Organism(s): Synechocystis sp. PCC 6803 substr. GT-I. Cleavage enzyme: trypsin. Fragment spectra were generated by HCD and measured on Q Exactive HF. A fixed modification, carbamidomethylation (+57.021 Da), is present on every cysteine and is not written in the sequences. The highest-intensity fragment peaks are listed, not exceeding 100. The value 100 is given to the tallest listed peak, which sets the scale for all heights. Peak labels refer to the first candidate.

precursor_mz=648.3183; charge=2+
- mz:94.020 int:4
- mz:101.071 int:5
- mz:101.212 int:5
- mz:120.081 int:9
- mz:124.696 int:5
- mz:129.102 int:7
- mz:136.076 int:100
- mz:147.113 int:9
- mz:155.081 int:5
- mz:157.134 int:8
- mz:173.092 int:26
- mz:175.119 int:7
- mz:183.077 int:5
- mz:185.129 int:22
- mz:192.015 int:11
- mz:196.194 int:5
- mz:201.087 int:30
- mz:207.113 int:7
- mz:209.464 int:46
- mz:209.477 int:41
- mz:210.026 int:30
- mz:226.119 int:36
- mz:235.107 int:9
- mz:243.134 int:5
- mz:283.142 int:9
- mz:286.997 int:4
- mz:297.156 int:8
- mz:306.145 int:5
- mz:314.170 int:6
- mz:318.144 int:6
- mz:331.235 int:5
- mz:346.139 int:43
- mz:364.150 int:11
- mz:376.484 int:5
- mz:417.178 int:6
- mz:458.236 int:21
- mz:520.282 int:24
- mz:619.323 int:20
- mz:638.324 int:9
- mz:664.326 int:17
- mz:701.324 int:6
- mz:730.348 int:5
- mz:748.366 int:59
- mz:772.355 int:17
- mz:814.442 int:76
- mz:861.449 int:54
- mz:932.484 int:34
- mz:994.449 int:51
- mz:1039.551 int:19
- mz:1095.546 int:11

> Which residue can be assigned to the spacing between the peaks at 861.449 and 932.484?
The interval measures 71.035 and matches alanine (A), residue mass 71.037.

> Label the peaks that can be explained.
Q immonium = 101.07, y1-18 = 129.10, Y immonium = 136.08, y1 = 147.11, internal AL-28 = 157.13, a2 = 173.09, b2-18 = 183.08, internal AL = 185.13, b2 = 201.09, internal AY-28 = 207.11, internal AY = 235.11, internal LE = 243.13, internal AYA = 306.15, internal ALE = 314.17, y3 = 331.24, b3-18 = 346.14, b3 = 364.15, b4-18 = 417.18, y8-17^2+ = 458.24, y5 = 619.32, y6-18 = 730.35, y6 = 748.37, y7 = 861.45, y8 = 932.48, y9 = 1095.55

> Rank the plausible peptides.
EAYALECQALK - 99%